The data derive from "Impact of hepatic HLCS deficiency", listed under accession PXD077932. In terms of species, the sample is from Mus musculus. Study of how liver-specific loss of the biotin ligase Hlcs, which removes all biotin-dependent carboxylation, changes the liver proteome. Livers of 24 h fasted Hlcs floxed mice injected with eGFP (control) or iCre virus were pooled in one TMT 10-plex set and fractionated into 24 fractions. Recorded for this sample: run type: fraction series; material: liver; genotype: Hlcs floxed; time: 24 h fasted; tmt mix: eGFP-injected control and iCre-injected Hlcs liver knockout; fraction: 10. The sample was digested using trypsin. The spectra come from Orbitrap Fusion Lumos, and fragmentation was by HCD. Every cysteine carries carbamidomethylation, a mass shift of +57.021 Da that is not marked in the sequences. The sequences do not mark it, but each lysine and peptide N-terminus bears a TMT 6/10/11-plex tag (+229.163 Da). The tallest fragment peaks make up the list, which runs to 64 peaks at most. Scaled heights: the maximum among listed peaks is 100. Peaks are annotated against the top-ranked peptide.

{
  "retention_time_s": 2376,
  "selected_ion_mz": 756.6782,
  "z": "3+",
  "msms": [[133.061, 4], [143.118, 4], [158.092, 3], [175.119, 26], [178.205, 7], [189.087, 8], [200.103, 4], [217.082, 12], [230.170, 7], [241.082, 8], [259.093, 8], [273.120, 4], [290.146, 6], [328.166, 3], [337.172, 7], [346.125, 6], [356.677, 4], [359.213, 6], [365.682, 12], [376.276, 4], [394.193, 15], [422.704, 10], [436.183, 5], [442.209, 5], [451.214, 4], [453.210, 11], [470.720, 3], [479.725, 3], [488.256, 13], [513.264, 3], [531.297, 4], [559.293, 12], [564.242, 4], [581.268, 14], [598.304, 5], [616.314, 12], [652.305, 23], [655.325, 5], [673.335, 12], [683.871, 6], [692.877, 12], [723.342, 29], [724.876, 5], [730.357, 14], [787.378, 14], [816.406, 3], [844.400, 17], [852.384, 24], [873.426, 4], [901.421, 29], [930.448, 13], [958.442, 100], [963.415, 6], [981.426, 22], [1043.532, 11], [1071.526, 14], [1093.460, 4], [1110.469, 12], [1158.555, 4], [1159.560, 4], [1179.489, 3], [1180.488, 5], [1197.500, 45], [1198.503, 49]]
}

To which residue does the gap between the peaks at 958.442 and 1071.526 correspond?
Between the peaks lies a gap of 113.084, matching leucine or isoleucine (L/I), for which the residue mass is 113.084.

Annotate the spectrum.
ion	m/z
y1-NH3+	158.092
y1+	175.119
internal SE-CO	189.087
internal AQ	200.103
internal SE	217.082
intact tag	230.170
internal EE-H2O	241.082
internal EE	259.093
y2-NH3+	273.120
y2+	290.146
internal SEE	346.125
b1+	359.213
y3-NH3+	436.183
y3+	453.210
b2+	488.256
a3+	531.297
b3+	559.293
y4-NH3+	564.242
y4+	581.268
b4-H2O+	598.304
b4+	616.314
y5+	652.305
b5-H2O+	655.325
b5+	673.335
y6+	723.342
b6+	730.357
b7+	787.378
a8+	816.406
b8+	844.400
y7+	852.384
a9+	873.426
b9+	901.421
a10+	930.448
b10+	958.442
y8-H2O+	963.415
y8+	981.426
a11+	1043.532
b11+	1071.526
y9+	1110.469
b12+	1158.555
b12+ iso1	1159.560
y10-H2O+	1179.489
y10-H2O+ iso1	1180.488
y10+	1197.500
y10+ iso1	1198.503

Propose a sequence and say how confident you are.
EEAGGGGGGGISEEEAAQYDR
Chance of being right: 0.99

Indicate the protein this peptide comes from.
SUMO-activating enzyme subunit 1 (Sae1, Q9R1T2), residues 5 to 25.

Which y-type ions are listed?
y1, y2, y3, y4, y5, y6, y7, y8, y9 and y10.